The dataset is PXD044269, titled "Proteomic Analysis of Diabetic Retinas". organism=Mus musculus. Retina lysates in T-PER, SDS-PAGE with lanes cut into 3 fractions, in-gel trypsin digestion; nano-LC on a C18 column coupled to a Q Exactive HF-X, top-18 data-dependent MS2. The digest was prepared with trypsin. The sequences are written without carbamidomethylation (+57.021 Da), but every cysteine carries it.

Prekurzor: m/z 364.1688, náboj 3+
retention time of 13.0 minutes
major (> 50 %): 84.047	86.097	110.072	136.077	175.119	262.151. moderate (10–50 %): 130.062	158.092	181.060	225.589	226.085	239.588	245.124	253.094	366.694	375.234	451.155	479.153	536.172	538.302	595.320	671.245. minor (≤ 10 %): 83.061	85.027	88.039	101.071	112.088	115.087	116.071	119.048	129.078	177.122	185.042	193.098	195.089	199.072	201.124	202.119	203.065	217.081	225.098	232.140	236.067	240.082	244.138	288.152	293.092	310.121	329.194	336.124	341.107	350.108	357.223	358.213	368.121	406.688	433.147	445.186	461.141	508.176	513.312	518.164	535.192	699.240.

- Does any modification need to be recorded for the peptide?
  No, there is none to report.

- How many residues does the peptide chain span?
  Residue count: 9.

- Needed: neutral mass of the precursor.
  The calculation (m/z − 1.00728) × 3 returns 1089.485 Da.

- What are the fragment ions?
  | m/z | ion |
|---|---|
| 86.097 | immonium L/I |
| 88.039 | immonium D |
| 101.071 | a1 |
| 110.072 | immonium H |
| 112.088 | immonium R-NH3 |
| 136.077 | immonium Y |
| 158.092 | y1-NH3 |
| 175.119 | y1 |
| 195.089 | internal HG |
| 201.124 | internal IS |
| 225.098 | internal DH-CO |
| 226.085 | b2-H2O |
| 239.588 | b4-H2O++ |
| 240.082 | b4-NH3++ |
| 244.138 | y2-H2O |
| 245.124 | y2-NH3 |
| 253.094 | internal DH |
| 262.151 | y2 |
| 341.107 | b3-H2O |
| 357.223 | y3-H2O |
| 358.213 | y3-NH3 |
| 366.694 | y6++ |
| 368.121 | internal DDH |
| 375.234 | y3 |
| 479.153 | b4-NH3 |
| 535.192 | b5-H2O |
| 536.172 | b5-NH3 |
| 538.302 | y4 |
| 595.320 | y5 |
| 699.240 | b6-NH3 |

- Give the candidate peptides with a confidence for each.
  QDDHGYISR - 99%

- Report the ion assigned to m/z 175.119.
  You are looking at y1 at m/z 175.119, which corresponds to the last residue (R), charge 1+.

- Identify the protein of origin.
  Alpha-crystallin A chain (Cryaa, P24622), residues 127 to 135.

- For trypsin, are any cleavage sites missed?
  None.

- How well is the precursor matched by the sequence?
  The calculated m/z comes out at 364.1686, for an error of +0.6 ppm.